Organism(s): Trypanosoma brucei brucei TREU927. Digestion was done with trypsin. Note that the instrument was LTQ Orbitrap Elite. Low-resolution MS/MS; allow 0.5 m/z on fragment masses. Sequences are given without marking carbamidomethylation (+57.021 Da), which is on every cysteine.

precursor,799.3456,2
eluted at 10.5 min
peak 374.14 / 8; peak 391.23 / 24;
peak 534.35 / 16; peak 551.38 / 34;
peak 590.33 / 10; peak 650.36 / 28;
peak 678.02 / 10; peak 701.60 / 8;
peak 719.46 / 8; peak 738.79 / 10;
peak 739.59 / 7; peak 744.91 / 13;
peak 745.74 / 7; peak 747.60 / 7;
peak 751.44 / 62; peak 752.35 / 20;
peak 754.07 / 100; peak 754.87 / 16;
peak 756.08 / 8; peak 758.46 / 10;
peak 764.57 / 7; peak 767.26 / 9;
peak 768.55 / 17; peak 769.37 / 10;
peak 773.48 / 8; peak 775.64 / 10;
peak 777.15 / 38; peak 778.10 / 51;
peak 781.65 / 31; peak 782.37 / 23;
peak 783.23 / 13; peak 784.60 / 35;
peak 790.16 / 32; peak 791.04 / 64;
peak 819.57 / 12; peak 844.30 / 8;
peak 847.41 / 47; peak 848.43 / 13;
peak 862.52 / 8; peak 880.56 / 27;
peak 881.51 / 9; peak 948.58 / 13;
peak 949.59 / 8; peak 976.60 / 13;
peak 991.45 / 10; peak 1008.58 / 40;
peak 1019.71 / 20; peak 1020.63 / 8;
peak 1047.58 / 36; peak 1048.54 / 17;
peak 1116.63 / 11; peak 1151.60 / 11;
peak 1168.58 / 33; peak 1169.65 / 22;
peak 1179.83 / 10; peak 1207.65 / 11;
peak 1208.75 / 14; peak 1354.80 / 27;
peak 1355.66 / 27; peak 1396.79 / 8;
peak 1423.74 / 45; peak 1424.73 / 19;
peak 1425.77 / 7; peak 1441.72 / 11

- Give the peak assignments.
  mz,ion
751.44,y6
847.41,b6
1423.74,b11
1008.58,y8
1047.58,b8
551.38,y4
1168.58,y9
790.16,parent-H2O^2
650.36,y5
1354.80,y10
880.56,y7
1355.66,y10 13C
391.23,y3
1169.65,y9 13C
752.35,y6 13C
1424.73,b11 13C
1048.54,b8 13C
534.35,y4-NH3
848.43,b6 13C
948.58,b7
1207.65,b9
590.33,b4
678.02,y10^2
881.51,y7 13C
862.52,y7-H2O
949.59,b7 13C

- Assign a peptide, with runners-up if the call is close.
  * SRWCQETVCSER - 99%

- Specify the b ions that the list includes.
  b4, b6, b7, b8, b9 and b11.

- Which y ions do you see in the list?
  y3, y4, y5, y6, y7, y8, y9 and y10.

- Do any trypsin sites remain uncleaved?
  Cleavage was missed after R2, for a total of 1.